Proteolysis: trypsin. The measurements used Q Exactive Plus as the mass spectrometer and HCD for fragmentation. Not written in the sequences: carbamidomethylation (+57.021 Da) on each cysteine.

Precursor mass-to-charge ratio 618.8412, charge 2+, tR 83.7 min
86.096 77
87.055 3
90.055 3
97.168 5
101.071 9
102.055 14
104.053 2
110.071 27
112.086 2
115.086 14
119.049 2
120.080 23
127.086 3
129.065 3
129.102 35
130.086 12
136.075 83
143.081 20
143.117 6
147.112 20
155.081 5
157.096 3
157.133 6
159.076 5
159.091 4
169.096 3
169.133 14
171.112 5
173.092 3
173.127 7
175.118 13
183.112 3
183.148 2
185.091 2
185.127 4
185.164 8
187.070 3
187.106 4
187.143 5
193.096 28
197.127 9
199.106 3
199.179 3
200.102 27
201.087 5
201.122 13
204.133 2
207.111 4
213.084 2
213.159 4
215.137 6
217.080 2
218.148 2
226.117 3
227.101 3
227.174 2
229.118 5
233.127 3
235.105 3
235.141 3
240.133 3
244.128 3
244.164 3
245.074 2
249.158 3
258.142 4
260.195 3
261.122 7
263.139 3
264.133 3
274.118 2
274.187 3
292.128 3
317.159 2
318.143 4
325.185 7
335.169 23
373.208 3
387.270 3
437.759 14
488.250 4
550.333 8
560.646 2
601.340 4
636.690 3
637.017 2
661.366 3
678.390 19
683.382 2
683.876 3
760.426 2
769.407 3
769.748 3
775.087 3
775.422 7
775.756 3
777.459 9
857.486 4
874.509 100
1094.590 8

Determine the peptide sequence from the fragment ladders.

The precursor ion at m/z 618.8412 carries charge 2+, so its neutral mass is 1235.668 Da.

y series, C-terminal end first, starting from the mass of water plus a proton (19.018):
y1 175.118: +156.100 = R
y2 274.187: +99.069 = V
y3 387.270: +113.083 = L/I
y4 550.333: +163.063 = Y
y5 678.390: +128.057 = Q
y6 777.459: +99.069 = V
y7 874.509: +97.050 = P
y9 1094.590: +220.081 = possibly G + Y (order not shown)
The last y ion falls 142.09 short of MH+, which corresponds to perhaps A + A

b series, N-terminal end first, starting from the mass of a proton (1.007):
b2 143.081: +142.074 = perhaps A + A
b3 200.102: +57.021 = G

Between the cleavages of b 200.102 and y 874.509, by the precursor mass: 163.07 = Y

What the steps support is <142.074>GYPVQYLVR; they leave the rest open. Each L may be isoleucine.

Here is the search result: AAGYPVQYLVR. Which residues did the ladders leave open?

142.074 = AA (calculated 142.074)
The whole peptide comes to 1235.666 Da, against 1235.668 measured.

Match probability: 99%
Identified fragments: imm(L/I) 86.096, imm(Q) 101.071, imm(R-NH3) 112.086, a2 115.086, int AG 129.065, imm(Y) 136.075, b2 143.081, int PV-CO 169.133, y1 175.118, int LV-CO 185.164, int PV 197.127, b3 200.102, int LV 213.159, int YP-CO 233.127, int YP 261.122, int QY-CO 264.133, y2 274.187, int QY 292.128, int GYP 318.143, int PVQ 325.185, y3 387.270, y7(2+) 437.759, int YPVQ 488.250, y4 550.333, y5-NH3 661.366, y5 678.390, y6-NH3 760.426, y6 777.459, y7-NH3 857.486, y7 874.509, y9 1094.590